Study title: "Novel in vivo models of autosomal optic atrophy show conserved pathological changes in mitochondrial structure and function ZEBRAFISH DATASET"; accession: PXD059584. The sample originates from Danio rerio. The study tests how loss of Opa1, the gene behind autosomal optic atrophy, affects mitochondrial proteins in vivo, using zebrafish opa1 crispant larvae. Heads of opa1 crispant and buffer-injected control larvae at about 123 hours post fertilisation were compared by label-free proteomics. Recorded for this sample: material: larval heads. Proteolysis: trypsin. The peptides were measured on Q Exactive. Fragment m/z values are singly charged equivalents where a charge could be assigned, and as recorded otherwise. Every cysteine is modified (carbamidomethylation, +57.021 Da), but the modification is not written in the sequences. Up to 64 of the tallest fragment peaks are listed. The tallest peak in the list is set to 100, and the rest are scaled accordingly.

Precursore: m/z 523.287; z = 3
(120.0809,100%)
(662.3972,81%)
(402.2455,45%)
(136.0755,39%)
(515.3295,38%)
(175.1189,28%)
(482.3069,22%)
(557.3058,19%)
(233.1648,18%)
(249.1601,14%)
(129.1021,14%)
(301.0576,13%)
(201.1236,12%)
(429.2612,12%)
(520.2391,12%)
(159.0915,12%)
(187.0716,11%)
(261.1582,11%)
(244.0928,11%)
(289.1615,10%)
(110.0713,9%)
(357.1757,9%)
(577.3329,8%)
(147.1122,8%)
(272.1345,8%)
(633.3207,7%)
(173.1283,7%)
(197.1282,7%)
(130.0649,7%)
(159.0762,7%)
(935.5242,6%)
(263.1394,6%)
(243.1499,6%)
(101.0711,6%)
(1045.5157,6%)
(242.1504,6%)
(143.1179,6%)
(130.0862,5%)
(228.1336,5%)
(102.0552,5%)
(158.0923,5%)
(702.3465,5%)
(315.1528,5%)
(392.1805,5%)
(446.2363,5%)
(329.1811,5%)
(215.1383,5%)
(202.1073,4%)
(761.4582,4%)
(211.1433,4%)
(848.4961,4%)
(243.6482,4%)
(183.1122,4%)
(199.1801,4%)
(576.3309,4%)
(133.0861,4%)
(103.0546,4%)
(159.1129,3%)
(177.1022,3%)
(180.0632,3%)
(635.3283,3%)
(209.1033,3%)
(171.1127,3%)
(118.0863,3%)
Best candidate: LYDAGISSVFLLNR
Confidence: 99%
Modifications: none; Elemental formula: C72H114N18O21; Calculated monoisotopic mass: 1566.8406 Da; Explained intensity: 70%; Backbone bonds with an ion: 10 of 13; Protein match: Uncharacterized protein col6a3 isoform X1 (col6a3, A0AC58GGD6); Position in protein: 13105-13118; Taxon: Danio rerio; Residues the ladder does not order: L1-D3, A4-G5
Fragment ions:
120.08 immonium F
136.08 immonium Y
143.12 internal GI-CO
158.09 y1-NH3
159.08 internal DA-CO
171.11 internal GI
173.13 internal IS-CO
175.12 y1
183.11 internal IS-H2O
187.07 internal DA
201.12 internal IS
228.13 internal LN
233.16 internal FL-CO
242.15 internal AGI
244.09 internal DAG
249.16 a2
261.16 internal FL
272.13 y2-NH3
289.16 y2
329.18 internal AGIS
357.18 internal DAGI
392.18 b3
402.25 y3
515.33 y4
520.24 b5
633.32 b6
662.40 y5
702.35 b7-H2O
761.46 y6
848.50 y7
935.52 y8